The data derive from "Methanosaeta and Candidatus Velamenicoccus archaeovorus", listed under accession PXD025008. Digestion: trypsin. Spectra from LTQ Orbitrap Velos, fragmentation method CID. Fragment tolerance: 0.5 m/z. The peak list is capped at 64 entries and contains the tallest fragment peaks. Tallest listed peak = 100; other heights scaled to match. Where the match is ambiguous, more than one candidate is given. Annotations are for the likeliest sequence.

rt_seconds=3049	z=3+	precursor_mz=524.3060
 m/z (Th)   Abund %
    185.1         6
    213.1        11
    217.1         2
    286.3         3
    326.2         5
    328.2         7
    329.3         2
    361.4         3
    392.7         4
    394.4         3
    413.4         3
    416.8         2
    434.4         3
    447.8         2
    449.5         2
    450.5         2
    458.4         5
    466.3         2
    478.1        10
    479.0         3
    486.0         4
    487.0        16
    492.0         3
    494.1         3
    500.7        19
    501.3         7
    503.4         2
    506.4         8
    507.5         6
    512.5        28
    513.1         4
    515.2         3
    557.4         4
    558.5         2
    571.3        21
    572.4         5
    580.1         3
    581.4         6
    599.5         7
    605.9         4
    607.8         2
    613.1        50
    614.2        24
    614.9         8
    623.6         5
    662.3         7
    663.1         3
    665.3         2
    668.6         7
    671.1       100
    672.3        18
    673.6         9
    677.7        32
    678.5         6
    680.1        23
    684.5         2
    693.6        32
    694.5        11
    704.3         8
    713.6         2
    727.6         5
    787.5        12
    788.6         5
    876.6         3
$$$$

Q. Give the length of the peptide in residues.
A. Peptide length = 15 residues.

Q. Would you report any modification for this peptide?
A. No, none.

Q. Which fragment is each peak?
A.
361.4,y(3)+
571.3,y(5)+
787.5,y(7)+
394.4,y(7)++
458.4,y(8)++
487.0,y(9)++
680.1,y(13)++
213.1,b(2)+
326.2,b(3)+
413.4,b(4)+
599.5,b(6)+
500.7,b(10)++
478.1,y(9)-H2O++
671.1,y(13)-H2O++
581.4,b(6)-H2O+
572.4,y(5)+ iso1
788.6,y(7)+ iso1

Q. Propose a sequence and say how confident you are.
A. VLLSSVGQDTPILTK, high